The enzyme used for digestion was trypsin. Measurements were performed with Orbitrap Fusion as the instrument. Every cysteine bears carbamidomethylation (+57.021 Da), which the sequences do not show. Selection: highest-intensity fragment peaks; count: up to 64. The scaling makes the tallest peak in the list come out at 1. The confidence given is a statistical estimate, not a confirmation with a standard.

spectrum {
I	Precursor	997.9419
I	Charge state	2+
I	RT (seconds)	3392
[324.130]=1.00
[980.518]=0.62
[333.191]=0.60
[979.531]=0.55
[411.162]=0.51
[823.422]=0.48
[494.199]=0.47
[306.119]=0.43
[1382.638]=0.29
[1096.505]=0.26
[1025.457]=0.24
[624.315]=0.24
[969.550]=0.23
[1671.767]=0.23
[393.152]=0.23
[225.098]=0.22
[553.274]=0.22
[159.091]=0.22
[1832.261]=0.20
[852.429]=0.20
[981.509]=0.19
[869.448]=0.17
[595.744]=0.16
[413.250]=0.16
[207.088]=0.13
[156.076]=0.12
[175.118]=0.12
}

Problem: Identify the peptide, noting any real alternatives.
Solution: ADHSTTSAQASDAQAGYWK (confidence 99%)

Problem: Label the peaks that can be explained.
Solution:
159.091 imm W
207.088 internal HS-18
225.098 internal HS
306.119 b3-18
324.130 b3
333.191 y2
393.152 b4-18
411.162 b4
494.199 b5-18
553.274 y4
624.315 y5
823.422 y7
1025.457 y9
1096.505 y10
1382.638 y13
1671.767 y16

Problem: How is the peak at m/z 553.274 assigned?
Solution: The peak at m/z 553.274 is assigned to y4, which represents the last 4 residues (GYWK), charge 1+.

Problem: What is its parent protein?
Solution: Sodium symporter small subunit domain-containing protein (SPO1811, Q5LSF7, Ruegeria pomeroyi), residues 2 to 20.

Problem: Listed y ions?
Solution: y2, y4, y5, y7, y9, y10, y13 and y16.